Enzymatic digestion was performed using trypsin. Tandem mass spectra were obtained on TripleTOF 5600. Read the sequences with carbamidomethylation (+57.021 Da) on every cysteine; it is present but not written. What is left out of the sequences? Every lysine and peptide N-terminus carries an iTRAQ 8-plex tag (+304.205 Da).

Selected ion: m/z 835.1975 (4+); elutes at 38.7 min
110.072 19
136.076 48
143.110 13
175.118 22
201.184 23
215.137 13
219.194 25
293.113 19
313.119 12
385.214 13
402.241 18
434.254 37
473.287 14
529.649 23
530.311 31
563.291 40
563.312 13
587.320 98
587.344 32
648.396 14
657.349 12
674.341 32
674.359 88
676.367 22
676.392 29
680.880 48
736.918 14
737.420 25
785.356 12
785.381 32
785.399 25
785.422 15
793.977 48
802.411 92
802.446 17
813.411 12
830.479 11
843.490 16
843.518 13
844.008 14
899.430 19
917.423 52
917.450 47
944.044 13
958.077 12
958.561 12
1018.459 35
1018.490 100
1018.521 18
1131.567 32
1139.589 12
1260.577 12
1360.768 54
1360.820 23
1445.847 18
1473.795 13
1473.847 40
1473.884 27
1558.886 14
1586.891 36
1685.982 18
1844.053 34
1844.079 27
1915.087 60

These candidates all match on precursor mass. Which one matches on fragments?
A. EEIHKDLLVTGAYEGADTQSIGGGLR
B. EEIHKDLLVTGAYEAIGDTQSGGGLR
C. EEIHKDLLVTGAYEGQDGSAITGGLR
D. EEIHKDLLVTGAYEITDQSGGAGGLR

Answer: D

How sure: 0.99
Annotation: {"110.072": "imm. H", "136.076": "imm. Y", "175.118": "y1", "215.137": "int. IT", "293.113": "int. YE", "385.214": "y4-NH3", "402.241": "y4", "434.254": "b1", "473.287": "y5", "529.649": "b8+++", "530.311": "y6", "563.291": "b2", "587.320": "y7", "648.396": "a3", "674.359": "y8", "676.392": "b3", "680.880": "b6++", "737.420": "b7++", "785.399": "y9-NH3", "793.977": "b8++", "802.411": "y9", "843.518": "b9++", "899.430": "y10-H2O", "917.450": "y10", "958.077": "b12++", "1018.490": "y11", "1131.567": "y12", "1360.768": "b6", "1445.847": "a7", "1473.847": "b7", "1685.982": "b9", "1844.079": "b11", "1915.087": "b12"}